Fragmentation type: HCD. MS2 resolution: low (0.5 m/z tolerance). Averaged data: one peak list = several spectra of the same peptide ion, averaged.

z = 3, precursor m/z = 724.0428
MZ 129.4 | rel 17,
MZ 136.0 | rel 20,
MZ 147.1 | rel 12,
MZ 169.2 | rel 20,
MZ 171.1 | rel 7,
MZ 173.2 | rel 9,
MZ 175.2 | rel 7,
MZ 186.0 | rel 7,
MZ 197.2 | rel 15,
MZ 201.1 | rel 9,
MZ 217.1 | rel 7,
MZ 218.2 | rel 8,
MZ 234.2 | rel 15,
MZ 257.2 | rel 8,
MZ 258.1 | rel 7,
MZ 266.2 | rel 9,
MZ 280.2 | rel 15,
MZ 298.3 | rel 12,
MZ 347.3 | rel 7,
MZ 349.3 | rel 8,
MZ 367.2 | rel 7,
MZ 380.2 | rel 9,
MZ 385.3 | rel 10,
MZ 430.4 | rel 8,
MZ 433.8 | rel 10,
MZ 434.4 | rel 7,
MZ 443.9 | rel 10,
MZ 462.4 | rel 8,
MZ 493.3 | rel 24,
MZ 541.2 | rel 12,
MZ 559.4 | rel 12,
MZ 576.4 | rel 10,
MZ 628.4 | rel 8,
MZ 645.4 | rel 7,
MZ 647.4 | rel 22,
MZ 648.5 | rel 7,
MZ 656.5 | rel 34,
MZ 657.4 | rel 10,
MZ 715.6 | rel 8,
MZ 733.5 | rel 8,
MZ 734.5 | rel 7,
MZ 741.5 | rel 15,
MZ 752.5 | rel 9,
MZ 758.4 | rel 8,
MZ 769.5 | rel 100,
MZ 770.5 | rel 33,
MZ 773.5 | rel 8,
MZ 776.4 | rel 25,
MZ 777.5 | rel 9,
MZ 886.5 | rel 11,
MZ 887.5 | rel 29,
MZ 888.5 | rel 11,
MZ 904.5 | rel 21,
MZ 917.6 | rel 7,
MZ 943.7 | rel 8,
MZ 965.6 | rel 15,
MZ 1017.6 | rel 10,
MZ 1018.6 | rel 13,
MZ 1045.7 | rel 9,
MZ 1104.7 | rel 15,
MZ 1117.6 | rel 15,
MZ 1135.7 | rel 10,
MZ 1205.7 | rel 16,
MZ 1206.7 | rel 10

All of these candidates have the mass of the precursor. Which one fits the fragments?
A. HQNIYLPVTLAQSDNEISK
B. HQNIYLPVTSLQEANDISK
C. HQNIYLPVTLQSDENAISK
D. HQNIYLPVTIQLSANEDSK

B. Ion types: b and y; matched: 14 for A, 19 for B, 14 for C and 14 for D.

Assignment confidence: 99%
Peak labels: 147.1 -> y1 | 234.2 -> y2 | 347.3 -> y3 | 462.4 -> y4 | 576.4 -> y5 | 647.4 -> y6 | 776.4 -> y7 | 904.5 -> y8 | 1017.6 -> y9 | 1104.7 -> y10 | 1205.7 -> y11 | 266.2 -> b2 | 380.2 -> b3 | 493.3 -> b4 | 656.5 -> b5 | 769.5 -> b6 | 385.3 -> b6^2 | 433.8 -> b7^2 | 965.6 -> b8 | 217.1 -> y2-NH3 | 559.4 -> y5-NH3 | 758.4 -> y7-H2O | 886.5 -> y8-H2O | 752.5 -> b6-NH3 | 1135.7 -> b10-H2O | 628.4 -> a5 | 741.5 -> a6 | 648.5 -> y6 M+1 | 657.4 -> b5 M+1 | 770.5 -> b6 M+1 | 777.5 -> y7 M+1 | 1206.7 -> y11 M+1